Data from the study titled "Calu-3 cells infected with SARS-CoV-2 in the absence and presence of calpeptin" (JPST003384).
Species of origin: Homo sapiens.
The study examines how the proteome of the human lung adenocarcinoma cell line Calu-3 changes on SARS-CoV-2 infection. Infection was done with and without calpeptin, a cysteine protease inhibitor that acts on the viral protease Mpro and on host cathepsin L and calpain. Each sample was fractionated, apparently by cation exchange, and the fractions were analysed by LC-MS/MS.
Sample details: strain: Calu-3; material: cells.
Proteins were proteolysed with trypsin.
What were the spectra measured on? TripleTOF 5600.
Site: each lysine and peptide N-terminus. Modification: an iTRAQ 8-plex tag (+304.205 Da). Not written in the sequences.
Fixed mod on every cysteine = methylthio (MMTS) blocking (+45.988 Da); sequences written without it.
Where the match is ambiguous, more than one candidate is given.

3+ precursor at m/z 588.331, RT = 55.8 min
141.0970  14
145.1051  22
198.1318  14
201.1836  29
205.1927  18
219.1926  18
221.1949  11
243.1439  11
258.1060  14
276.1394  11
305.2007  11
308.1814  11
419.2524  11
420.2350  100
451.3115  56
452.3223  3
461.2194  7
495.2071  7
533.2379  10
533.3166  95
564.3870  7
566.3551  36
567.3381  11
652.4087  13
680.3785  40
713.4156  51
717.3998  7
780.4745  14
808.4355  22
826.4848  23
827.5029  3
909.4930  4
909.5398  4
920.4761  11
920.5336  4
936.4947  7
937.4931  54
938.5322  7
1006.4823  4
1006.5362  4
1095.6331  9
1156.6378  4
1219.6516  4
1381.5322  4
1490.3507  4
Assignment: DIFQEIFDK [0.99]
PTMs: only the fixed ones
Elemental formula: C68[13C]14H127N17[15N]2O23
Bonds covered: 8 of 8
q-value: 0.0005
Protein: Isocitrate dehydrogenase [NADP], mitochondrial (IDH2, P48735)
Precursor neutral mass: 1761.971 Da
Ions assigned: 451.3115 [y1], 566.3551 [y2], 713.4156 [y3], 826.4848 [y4], 420.2350 [b1], 533.3166 [b2], 680.3785 [b3], 808.4355 [b4], 937.4931 [b5], 938.5322 [y5-NH3], 920.4761 [b5-NH3], 652.4087 [a3], 258.1060 [int. QE]